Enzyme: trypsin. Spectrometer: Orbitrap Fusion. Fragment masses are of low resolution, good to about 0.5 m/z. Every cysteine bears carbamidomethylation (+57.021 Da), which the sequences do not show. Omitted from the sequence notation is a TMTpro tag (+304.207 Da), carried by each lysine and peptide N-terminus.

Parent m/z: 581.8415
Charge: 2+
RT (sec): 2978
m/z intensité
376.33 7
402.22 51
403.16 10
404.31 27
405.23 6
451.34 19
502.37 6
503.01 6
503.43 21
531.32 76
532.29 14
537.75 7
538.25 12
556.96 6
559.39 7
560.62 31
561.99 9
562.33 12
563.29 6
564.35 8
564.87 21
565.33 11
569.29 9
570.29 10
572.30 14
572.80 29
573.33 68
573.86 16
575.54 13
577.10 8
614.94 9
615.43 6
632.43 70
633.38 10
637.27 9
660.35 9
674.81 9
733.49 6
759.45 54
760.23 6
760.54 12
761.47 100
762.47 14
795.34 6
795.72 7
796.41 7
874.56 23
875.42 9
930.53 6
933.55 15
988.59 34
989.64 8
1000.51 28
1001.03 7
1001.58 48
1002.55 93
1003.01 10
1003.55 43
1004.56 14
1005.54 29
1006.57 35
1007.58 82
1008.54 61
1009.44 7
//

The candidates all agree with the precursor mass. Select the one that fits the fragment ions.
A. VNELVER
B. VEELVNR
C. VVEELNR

C, peptide VVEELNR.

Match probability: 0.99
Peak labels:
y3 402.22
y4 531.32
y5 660.35
y6 759.45
b1 404.31
b2 503.43
b3 632.43
b4 761.47
b5 874.56
b6 988.59
b3-NH3 615.43
a1 376.33
a4 733.49
parent-H2O++ 573.33
y3 13C 403.16
b1 13C 405.23
y4 13C 532.29
b3 13C 633.38
b4 13C 762.47
b5 13C 875.42
b6 13C 989.64